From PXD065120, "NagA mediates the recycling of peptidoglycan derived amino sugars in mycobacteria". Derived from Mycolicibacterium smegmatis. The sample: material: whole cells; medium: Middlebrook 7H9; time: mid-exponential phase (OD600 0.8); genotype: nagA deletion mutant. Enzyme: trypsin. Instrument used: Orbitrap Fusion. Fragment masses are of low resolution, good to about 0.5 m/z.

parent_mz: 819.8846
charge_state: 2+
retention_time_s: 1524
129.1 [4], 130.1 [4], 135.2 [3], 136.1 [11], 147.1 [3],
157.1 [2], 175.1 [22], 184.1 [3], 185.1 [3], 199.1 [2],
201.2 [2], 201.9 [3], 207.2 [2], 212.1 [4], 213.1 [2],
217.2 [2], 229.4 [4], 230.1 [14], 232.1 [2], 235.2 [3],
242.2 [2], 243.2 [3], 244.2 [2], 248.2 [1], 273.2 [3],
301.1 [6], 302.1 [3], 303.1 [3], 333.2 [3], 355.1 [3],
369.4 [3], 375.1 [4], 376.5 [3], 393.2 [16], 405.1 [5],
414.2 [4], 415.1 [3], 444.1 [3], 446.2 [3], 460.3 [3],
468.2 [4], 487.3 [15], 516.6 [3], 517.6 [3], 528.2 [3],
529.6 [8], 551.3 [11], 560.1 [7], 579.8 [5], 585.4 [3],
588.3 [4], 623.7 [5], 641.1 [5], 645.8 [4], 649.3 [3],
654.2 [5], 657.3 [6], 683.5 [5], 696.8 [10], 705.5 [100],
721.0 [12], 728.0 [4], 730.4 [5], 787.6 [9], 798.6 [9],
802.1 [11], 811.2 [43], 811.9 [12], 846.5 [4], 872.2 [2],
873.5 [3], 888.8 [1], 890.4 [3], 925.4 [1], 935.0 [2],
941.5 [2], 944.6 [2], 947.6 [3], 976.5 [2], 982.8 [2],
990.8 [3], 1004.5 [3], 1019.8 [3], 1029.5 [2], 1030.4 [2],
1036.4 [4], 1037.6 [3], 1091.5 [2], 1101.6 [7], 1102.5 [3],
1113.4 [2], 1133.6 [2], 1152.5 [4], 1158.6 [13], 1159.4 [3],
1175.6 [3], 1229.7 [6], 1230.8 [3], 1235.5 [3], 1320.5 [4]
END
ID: NDYAGPGTGYRPSGAR - 90%
Calculated mass: 1637.7546 Da
Error: +0.0 ppm
Cleavages seen: 6 of 15
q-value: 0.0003
Source protein: Diol/glycerol dehydratase large subunit domain-containing protein (MSMEI_1510, I7FGK5)
Location: 534-549
Organism: Mycolicibacterium smegmatis
Labelled peaks:
mz,ion
136.1,immonium Y
157.1,y1-H2O
175.1,y1
212.1,b2-H2O
230.1,b2
303.1,y3
375.1,b3-H2O
393.2,b3
446.2,b4-H2O
487.3,y5
657.3,b7-H2O
705.5,y14^2
811.2,precursor-H2O^2
811.9,precursor-NH3^2
846.5,y8-NH3
1004.5,y10-NH3
1101.6,y11-NH3
1102.5,y11-NH3 13C
1152.5,b11
1158.6,y12-NH3
1159.4,y12-NH3 13C
1175.6,y12
1229.7,y13-NH3
1230.8,y13-NH3 13C